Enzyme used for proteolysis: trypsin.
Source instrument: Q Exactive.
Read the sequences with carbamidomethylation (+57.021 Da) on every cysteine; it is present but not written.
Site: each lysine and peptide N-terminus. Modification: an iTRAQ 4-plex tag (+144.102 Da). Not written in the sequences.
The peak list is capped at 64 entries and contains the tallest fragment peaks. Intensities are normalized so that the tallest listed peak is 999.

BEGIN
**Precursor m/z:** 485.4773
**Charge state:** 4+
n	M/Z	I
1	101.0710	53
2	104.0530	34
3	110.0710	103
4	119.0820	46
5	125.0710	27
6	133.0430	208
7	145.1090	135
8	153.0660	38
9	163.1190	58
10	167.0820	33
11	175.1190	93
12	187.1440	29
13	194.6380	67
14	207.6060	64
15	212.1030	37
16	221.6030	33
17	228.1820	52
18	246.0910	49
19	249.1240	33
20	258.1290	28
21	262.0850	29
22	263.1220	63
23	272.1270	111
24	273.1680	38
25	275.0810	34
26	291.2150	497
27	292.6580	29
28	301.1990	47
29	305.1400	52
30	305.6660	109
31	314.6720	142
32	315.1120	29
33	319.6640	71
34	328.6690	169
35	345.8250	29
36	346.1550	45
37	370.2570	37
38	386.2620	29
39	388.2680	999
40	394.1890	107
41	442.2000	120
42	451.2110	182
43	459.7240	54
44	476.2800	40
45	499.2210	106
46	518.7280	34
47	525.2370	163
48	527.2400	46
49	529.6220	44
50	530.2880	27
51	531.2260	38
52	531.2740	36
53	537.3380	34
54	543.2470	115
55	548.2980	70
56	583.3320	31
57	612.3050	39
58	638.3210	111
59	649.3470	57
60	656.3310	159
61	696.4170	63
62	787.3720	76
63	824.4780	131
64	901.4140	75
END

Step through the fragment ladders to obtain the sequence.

At charge 4+, a precursor m/z of 485.4773 gives a neutral mass of 1937.880 Da.

Here is the y series, read from the C-terminus and starting from water plus a proton (19.018):
y1 291.2150: +272.1972 = K(+144.10)
y2 388.2680: +97.0530 = P
y3 548.2980: +160.0300 = C(+57.02)
y4 649.3470: +101.0490 = T
Delta (MH+ - last y): 1289.54 = a gap, not read here

In the b series, reading runs from the N-terminus and begins at a proton (1.007):
b1 305.1400: +304.1327 = C(+57.02) with the terminal +144.10
b2 442.2000: +137.0600 = H
b3 543.2470: +101.0470 = T
b4 656.3310: +113.0840 = L/I
b5 787.3720: +131.0410 = M
b6 901.4140: +114.0420 = N

b 901.4140 plus y 649.3470 differs from the neutral mass plus two protons by 389.13 = a gap, not read here

From these steps alone: CHTLMN(389.13 Da)TCPK. Leu and Ile weigh the same, so both are written L.

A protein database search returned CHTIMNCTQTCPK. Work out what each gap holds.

C[+57.0215]TQ weighs 389.137, for the gap of 389.13.
Calculated mass 1937.882 Da; observed 1937.880 Da.

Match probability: 99%
Fragment matches: 101.0710: Imm-Q, 104.0530: Imm-M, 110.0710: Imm-H, 133.0430: Imm-C(cam), 145.1090: intact tag, 194.6380: y2++, 221.6030: b2++, 246.0910: internal MN, 262.0850: internal CT, 263.1220: b3-H2O++, 272.1270: b3++, 275.0810: internal NC, 291.2150: y1, 305.1400: b1, 319.6640: b4-H2O++, 328.6690: b4++, 370.2570: y2-H2O, 388.2680: y2, 394.1890: b5++, 442.2000: b2, 451.2110: b6++, 525.2370: b3-H2O, 530.2880: y3-H2O, 531.2260: b7++, 531.2740: y3-NH3, 543.2470: b3, 548.2980: y3, 638.3210: b4-H2O, 649.3470: y4, 656.3310: b4, 787.3720: b5, 901.4140: b6